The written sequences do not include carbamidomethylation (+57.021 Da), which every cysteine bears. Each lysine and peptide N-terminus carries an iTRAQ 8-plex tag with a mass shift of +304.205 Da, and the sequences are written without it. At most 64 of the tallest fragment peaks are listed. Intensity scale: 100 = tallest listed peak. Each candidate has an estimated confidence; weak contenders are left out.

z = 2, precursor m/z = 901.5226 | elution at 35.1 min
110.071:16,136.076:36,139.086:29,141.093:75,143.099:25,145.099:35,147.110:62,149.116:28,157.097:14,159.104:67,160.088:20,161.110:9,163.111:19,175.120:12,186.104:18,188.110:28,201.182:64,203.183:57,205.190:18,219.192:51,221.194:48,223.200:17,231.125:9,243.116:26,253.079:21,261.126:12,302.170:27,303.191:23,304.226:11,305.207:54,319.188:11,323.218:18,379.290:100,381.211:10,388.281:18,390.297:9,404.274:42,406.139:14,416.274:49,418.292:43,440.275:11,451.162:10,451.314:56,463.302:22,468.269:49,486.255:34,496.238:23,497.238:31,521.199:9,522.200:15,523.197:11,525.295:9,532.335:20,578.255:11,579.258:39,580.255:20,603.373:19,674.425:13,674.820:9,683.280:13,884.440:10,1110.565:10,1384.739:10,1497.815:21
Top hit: INAAGSYELQK (highly likely, 90%)
Mods: only the fixed ones | Molecular formula: C66[13C]14H132N20[15N]2O24 | Error: +6.2 ppm | Explained intensity: 12% | Residues whose order the peaks leave open: A4-E8, L9-Q10
Fragment matches: 136.08 -> immonium Y, 390.30 -> a1, 418.29 -> b1, 451.31 -> y1, 532.34 -> b2, 603.37 -> b3, 1110.57 -> b8, 1384.74 -> y10

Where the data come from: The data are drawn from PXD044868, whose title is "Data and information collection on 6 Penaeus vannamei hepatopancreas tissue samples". Biological source: Penaeus vannamei. Experimental condition: material: hepatopancreas; treatment: white spot syndrome virus infection; time: 12 h post infection. The sample was digested using trypsin. The data come from Q Exactive HF.